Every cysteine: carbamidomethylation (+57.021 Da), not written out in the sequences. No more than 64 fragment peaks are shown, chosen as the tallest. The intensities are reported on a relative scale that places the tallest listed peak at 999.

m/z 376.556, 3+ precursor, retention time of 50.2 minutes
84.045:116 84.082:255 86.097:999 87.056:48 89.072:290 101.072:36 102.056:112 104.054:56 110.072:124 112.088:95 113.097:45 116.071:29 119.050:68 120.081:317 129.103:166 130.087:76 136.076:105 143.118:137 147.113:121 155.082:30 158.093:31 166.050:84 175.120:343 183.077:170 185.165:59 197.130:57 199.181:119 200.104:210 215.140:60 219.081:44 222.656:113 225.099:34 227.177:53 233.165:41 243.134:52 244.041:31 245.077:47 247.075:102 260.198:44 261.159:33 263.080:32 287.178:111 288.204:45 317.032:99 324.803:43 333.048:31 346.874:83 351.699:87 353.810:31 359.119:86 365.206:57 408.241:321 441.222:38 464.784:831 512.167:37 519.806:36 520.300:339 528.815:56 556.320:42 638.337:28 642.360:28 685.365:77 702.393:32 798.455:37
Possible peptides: {"AQLLEELRR": "99%"}
Mods: none; Monoisotopic mass: 1126.6459 Da; Bond coverage: 7 of 8; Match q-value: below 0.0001; Protein's organism: Homo sapiens; Order not fixed by the main ion series: L7-R8
Fragment matches: 175.120 [y1], 222.656 [y3^2], 287.178 [y4^2], 702.393 [y5], 351.699 [y5^2], 408.241 [y6^2], 464.784 [y7^2], 528.815 [y8^2], 200.104 [b2], 158.093 [y1-NH3], 556.320 [y4-NH3], 685.365 [y5-NH3], 798.455 [y6-NH3], 519.806 [y8-H2O^2], 520.300 [y8-NH3^2], 183.077 [b2-NH3], 199.181 [LL-CO internal], 215.140 [LE-CO internal], 227.177 [LL internal], 243.134 [LE internal], 84.045 [E-H2O immonium], 86.097 [L/I immonium], 101.072 [Q immonium], 102.056 [E immonium], 112.088 [R-NH3 immonium]

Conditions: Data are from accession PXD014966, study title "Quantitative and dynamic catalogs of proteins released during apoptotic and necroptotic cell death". Sampled organism(s): Homo sapiens. The sample: time: 3 h; method: label-free. Protease: trypsin. Method used for fragmentation: HCD.